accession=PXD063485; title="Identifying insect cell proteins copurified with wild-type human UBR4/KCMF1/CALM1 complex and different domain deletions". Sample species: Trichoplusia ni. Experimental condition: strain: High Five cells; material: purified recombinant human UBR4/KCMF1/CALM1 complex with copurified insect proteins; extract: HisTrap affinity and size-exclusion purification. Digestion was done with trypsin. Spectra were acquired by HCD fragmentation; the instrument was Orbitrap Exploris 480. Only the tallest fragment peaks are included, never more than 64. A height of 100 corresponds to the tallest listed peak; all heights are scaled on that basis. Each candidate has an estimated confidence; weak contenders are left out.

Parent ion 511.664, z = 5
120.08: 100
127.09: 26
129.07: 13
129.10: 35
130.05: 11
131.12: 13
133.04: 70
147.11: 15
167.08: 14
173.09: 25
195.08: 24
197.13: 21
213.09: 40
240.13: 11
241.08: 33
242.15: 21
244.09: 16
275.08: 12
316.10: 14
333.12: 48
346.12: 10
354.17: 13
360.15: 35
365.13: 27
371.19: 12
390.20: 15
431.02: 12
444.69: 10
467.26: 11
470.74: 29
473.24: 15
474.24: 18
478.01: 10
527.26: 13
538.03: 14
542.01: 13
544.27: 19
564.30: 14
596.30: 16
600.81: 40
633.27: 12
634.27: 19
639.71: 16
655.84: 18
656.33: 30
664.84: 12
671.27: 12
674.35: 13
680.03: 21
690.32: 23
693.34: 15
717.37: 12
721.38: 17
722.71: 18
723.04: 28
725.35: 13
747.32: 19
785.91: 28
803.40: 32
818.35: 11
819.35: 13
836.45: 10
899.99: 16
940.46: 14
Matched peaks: 147.11: y1 +K, 390.20: y3 +NE, 527.26: y4 +H, 690.32: y5 +Y, 803.40: y6 +L, 940.46: y7 +H, 470.74: y7(2+), 544.27: y8(2+) +F, 600.81: y9(2+) +L, 664.84: y10(2+) +Q, 721.38: y11(2+) +L, 785.91: y12(2+) +E, 129.10: y1-18, 655.84: y10-18(2+), 656.33: y10-17(2+), 241.08: b2-18, 354.17: b3-18, 371.19: ELQ internal, 120.08: immonium F
Possible peptides:
1. EELQEQKVELQLFHLYHNEK [99%]
Modifications: none
Formula: C115H176N30O36
Backbone bonds with an ion: 11 of 19
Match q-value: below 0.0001
Taxon: Trichoplusia ni
Residues the ladder does not order: E1-V8, N18-E19